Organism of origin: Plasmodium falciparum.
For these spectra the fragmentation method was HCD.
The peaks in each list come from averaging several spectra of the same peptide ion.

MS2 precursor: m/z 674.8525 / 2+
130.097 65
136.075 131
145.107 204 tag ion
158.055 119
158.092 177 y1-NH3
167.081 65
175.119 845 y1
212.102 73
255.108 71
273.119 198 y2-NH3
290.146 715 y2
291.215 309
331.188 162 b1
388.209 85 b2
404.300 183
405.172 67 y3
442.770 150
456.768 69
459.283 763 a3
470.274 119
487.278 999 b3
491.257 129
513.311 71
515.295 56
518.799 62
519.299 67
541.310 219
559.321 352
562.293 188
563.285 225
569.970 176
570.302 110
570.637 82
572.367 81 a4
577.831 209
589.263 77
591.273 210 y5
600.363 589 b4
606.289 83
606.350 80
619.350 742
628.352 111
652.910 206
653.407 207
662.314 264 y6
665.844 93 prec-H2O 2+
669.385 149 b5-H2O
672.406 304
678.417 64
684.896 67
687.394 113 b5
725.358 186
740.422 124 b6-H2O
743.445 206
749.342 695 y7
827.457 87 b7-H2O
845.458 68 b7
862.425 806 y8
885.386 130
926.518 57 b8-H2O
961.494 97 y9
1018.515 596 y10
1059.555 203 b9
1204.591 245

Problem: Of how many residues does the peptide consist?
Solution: 11 residues in total.

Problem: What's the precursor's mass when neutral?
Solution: Neutral mass = 2 × (m/z − 1.00728) = 1347.690 Da.

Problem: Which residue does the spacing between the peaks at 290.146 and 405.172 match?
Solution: The spacing comes out at 115.026. That corresponds to aspartate (D), residue mass 115.027.

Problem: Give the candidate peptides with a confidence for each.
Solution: [iTRAQ4plex]-WGVISASVDDR, 99%